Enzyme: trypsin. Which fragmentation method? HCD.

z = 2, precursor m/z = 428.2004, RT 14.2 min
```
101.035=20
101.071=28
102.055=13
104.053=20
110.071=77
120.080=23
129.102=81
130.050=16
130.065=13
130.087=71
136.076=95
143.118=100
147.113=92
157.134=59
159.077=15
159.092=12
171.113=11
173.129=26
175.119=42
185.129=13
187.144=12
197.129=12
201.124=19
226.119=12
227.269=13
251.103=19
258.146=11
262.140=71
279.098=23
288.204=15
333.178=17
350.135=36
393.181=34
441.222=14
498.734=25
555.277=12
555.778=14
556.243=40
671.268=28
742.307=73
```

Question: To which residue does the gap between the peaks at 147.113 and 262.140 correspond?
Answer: That is a gap of 115.027, so it matches aspartate (D) (residue mass 115.027).

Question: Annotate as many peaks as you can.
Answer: 147.11 [y1+], 262.14 [y2+], 393.18 [y3+], 556.24 [y4+], 671.27 [y5+], 742.31 [y6+], 185.13 [b2+], 129.10 [y1-H2O+], 130.09 [y1-NH3+], 157.13 [a2+], 251.10 [internal-DY-CO], 279.10 [internal-DY], 350.14 [internal-ADY], 104.05 [imm. M], 136.08 [imm. Y]

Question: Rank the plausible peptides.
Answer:
1. IADYMDK [99%]

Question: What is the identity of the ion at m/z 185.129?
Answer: The peak at m/z 185.129 belongs to b2+, i.e. the first 2 residues (IA), charge 1+.

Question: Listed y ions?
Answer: y1, y2, y3, y4, y5 and y6.